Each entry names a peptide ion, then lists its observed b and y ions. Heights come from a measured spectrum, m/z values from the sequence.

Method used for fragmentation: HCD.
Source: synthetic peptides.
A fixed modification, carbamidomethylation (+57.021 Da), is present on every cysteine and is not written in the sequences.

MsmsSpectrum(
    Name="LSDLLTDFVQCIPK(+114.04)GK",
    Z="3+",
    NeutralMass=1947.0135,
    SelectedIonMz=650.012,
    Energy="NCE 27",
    mzs=[147.1128,201.1234,204.1343,272.1661,316.1503,328.7081,408.7234,429.2344,446.2722,472.7527,522.2869,542.3184,543.3250,595.8212,643.3661,653.3347,656.4090,703.8585,758.3931,760.4005,816.4396,816.9425,874.4560,905.4615,917.9720,944.4982,1004.5299,1043.5667,1132.5885,1190.6350,1292.6191,1305.6620,1406.7097],
    intensities=[2,12,6,6,17,1,1,12,3,6,2,8,100,2,3,2,14,10,7,12,26,4,10,11,9,19,6,5,3,2,3,2,2],
    ann=["y1","b2","y2","y4 2+","b3","y5 2+","y6 2+","b4","y3","y7 2+","y8 2+","b5","y4","y9 2+","b6","y10 2+","y5","y11 2+","b7","y12 2+","y6","y13 2+","y14 2+","b8","y15 2+","y7","b9","y8","b10","y9","b11","y10","y11"]
)

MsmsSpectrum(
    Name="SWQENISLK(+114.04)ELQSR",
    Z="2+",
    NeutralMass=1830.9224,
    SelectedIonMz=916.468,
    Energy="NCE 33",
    mzs=[175.1190,262.1510,274.1186,390.2096,402.1772,503.2936,531.2198,632.3362,645.2627,651.3622,758.3468,779.9128,874.4741,987.5582,1074.5902,1187.6743,1301.7172,1430.7598,1558.8184],
    intensities=[5,10,23,12,11,13,7,21,5,2,7,1,31,21,100,21,31,28,8],
    ann=["y1","y2","b2","y3","b3","y4","b4","y5","b5","y10 2+","b6","y12 2+","y6","y7","y8","y9","y10","y11","y12"]
)

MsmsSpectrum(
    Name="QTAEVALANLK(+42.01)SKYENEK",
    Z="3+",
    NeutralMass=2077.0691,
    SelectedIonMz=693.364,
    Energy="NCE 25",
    mzs=[147.1128,230.1135,301.1506,390.1983,430.1932,647.8355,682.3043,683.3541,739.8961,775.4147,810.3992,824.9489,889.4702,897.4312,924.9887,975.5126,1067.5367],
    intensities=[2,10,2,1,3,9,3,33,35,100,1,40,17,5,32,5,4],
    ann=["y1","b2","b3","y3","b4","y10 2+","y5","y11 2+","y12 2+","y13 2+","y6","y14 2+","y15 2+","y7","y16 2+","y17 2+","y8"]
)

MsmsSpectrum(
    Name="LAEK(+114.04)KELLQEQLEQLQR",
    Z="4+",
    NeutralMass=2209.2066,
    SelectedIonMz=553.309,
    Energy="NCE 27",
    mzs=[175.1190,185.1284,208.6344,272.6637,303.1775,314.1711,337.1850,389.8959,393.7271,416.2616,432.9101,463.7689,475.5963,520.3110,544.3202,584.3402,586.3069,648.8615,673.3628,699.3910,712.8908,769.4329,786.4468,813.4465,833.9542,897.9835,926.5306,1039.6146,1167.6732,1296.7158],
    intensities=[11,15,2,2,23,4,4,3,4,52,12,5,8,8,100,20,2,31,56,8,77,35,27,5,14,6,11,12,3,3],
    ann=["y1","b2","y3 2+","y4 2+","y2","b3","y5 2+","b9 3+","y6 2+","y3","b10 3+","b7 2+","b11 3+","b8 2+","y4","b9 2+","y9 2+","b10 2+","y5","y11 2+","b11 2+","b12 2+","y6","b6","b13 2+","b14 2+","b7","b8","b9","b10"]
)

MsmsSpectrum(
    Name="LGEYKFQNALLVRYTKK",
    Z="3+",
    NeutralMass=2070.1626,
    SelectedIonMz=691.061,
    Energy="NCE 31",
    mzs=[147.1128,171.1128,275.2078,300.1554,454.2898,463.2187,490.7455,510.8318,526.2640,603.3719,667.4012,695.4199,738.3821,740.9354,766.9328,794.4883,804.9828,866.4407,886.5145,898.9883,907.5724,951.0358,963.0358,979.5466,1020.6564,1051.5208,1091.6935,1164.6047,1205.7365],
    intensities=[82,50,18,86,9,18,14,9,18,14,27,18,14,100,5,32,59,9,41,14,45,14,36,36,18,14,9,5,9],
    ann=["y1","b2","y2","b3","y7 2+","b4","b8 2+","y8 2+","b9 2+","y10 2+","y11 2+","y5","b6","y12 2+","b13 2+","y6","y13 2+","b7","y14 2+","b15 2+","y7","y15 2+","b16 2+","y16 2+","y8","b9","y9","b10","y10"]
)

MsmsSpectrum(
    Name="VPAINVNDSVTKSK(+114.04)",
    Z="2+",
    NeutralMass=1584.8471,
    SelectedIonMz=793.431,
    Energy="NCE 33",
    mzs=[197.1284,261.1557,268.1656,348.1878,381.2496,476.2827,495.2926,577.3304,594.3610,603.3097,659.8517,676.3988,708.4039,743.8966,763.4308,823.4308,878.4578,910.4629,992.5007,1009.5313,1091.5691,1110.5790,1205.6121,1318.6962,1325.7059,1389.7333,1486.7860],
    intensities=[54,34,100,72,25,53,58,70,18,4,4,14,3,65,43,13,33,9,88,6,41,3,84,23,4,27,3],
    ann=["b2","y1","b3","y2","b4","y3","b5","y4","b6","y10 2+","y11 2+","y5","b7","y13 2+","y6","b8","y7","b9","y8","b10","y9","b11","y10","y11","b13","y12","y13"]
)

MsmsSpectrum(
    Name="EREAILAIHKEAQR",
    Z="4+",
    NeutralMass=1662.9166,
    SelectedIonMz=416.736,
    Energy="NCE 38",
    mzs=[175.1190,208.1004,286.1510,294.5032,303.1775,374.2146,384.7092,415.1936,441.2512,476.7698,486.2307,503.2572,533.3118,599.3148,631.3522,768.4111,881.4952],
    intensities=[6,3,24,3,5,11,47,57,96,9,100,23,17,38,28,5,16],
    ann=["y1","b3 2+","b2","y7 3+","y2","y3","y6 2+","b3","y7 2+","y8 2+","b4","y4","y9 2+","b5","y5","y6","y7"]
)

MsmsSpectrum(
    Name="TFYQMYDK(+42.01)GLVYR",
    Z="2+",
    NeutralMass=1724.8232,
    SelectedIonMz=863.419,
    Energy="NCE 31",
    mzs=[175.1190,249.1234,338.1823,412.1867,437.2507,540.2453,550.3348,607.3562,671.2858,777.4617,892.4887,1055.5520,1186.5925,1314.6511,1477.7144],
    intensities=[14,55,27,11,18,6,3,38,5,53,49,79,100,36,35],
    ann=["y1","b2","y2","b3","y3","b4","y4","y5","b5","y6","y7","y8","y9","y10","y11"]
)

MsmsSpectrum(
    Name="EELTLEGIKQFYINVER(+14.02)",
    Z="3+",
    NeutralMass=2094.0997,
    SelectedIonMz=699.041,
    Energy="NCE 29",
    mzs=[189.1346,259.0925,318.1772,322.6899,372.1765,404.2216,417.2456,473.2242,531.2885,586.3083,605.8326,644.3726,662.3746,690.8853,755.4066,772.3723,807.4359,811.9487,862.4725,919.0145,954.5043,983.5358,1082.5629,1141.6100,1210.6578,1288.6783],
    intensities=[17,62,12,3,12,2,18,12,86,4,43,89,7,59,93,3,72,79,100,100,56,7,47,4,15,7],
    ann=["y1","b2","y2","y5 2+","b3","y6 2+","y3","b4","y4","b5","y9 2+","y5","y10 2+","y11 2+","y12 2+","b7","y6","y13 2+","y14 2+","y15 2+","y7","y16 2+","y8","b10","y9","b11"]
)